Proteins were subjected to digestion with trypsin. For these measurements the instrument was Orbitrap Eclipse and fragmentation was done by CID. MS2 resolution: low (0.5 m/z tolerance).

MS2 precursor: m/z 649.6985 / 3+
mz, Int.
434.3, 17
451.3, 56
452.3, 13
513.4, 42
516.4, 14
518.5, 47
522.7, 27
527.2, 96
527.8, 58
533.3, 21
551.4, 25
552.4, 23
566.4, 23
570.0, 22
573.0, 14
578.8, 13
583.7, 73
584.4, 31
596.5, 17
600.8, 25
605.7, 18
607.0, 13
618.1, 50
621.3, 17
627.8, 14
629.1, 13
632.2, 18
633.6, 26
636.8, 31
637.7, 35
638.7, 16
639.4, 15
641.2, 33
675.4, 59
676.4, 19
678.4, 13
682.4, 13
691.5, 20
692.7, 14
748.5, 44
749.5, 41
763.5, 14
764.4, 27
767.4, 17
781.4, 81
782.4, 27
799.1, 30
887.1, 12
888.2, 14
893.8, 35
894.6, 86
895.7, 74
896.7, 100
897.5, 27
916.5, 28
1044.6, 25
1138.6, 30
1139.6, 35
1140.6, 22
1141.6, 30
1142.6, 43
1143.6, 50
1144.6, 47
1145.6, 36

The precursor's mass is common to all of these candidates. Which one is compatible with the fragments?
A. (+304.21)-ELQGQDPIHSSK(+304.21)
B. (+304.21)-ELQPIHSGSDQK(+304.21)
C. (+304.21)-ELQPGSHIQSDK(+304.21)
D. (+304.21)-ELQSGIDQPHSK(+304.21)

C, namely (+304.21)-ELQPGSHIQSDK(+304.21). How many b and y ions does each candidate match? 5 for A, 8 for B, 13 for C and 5 for D.

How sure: 99%
Identified fragments: 527.2 b7^2+ | 894.6 y5 | 781.4 y4 | 583.7 b8^2+ | 675.4 b3 | 451.3 y1 | 636.8 y9^2+ | 916.5 b6 | 764.4 y4-17 | 782.4 y4 isotope | 566.4 y2 | 691.5 b10^2+ | 676.4 b3 isotope | 434.3 b1 | 516.4 y6^2+ | 763.5 y4-18 | 452.3 y1 isotope | 682.4 b10-18^2+